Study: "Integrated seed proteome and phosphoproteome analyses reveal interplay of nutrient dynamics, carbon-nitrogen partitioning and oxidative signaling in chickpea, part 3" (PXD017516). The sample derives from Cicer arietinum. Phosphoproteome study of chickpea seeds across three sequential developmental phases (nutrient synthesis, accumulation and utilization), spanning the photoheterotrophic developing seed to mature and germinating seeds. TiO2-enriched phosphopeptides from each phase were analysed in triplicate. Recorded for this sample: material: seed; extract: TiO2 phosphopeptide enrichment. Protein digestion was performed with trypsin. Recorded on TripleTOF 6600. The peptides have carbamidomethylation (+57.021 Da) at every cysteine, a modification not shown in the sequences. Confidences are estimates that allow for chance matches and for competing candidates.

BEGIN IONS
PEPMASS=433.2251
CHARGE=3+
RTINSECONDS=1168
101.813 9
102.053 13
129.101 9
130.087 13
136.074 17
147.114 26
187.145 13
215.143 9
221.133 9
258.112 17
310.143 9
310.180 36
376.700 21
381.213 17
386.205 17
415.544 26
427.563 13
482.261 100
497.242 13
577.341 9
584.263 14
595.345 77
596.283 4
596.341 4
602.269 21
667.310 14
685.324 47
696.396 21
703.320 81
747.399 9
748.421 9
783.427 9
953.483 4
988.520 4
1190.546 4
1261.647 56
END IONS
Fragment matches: y1-18 = 129.101, y1-17 = 130.087, immonium Y = 136.074, y1 = 147.114, y2 = 310.180, y3 = 381.213, b4 = 386.205, y4 = 482.261, b5-18 = 497.242, y5-18 = 577.341, b6-18 = 584.263, y5 = 595.345, b6 = 602.269, b7-18 = 685.324, y6 = 696.396, b7 = 703.320, y7 = 783.427
Matches: {"KDAAESTLTAYK": 0.99}
Modifications: none
Calculated mass: 1296.6561 Da
Precursor mass error: -2.1 ppm
Explained intensity: 68%
Bond coverage: 8 of 11
Organism: Cicer arietinum
Measured neutral mass: 1296.653 Da
Stretches of unproven order: K1-A4